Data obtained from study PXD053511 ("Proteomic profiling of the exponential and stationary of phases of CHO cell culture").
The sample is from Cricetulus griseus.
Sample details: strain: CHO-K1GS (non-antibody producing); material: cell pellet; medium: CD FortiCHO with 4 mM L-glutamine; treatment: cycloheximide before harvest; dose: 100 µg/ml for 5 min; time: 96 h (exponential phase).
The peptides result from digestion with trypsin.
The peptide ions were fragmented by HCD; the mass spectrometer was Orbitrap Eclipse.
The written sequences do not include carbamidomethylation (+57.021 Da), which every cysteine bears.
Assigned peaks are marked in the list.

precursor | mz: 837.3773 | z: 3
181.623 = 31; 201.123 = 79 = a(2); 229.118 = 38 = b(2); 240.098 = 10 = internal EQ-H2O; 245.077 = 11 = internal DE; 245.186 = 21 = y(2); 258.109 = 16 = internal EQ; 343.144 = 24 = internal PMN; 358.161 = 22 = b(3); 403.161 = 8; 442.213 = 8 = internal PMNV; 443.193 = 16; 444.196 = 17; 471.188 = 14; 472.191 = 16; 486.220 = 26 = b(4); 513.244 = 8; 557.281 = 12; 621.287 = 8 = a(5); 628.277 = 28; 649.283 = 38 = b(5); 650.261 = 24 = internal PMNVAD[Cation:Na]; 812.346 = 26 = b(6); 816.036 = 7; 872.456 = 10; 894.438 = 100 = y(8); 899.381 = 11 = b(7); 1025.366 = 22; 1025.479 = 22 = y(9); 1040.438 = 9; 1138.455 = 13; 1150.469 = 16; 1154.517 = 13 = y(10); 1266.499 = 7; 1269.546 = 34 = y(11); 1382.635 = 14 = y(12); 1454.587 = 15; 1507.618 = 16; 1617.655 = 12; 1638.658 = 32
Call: DIEQYYSTQIDEMPMNVADLI plus a sodium ion in place of a proton (+21.982 Da), site not determined
Reliability: 0.90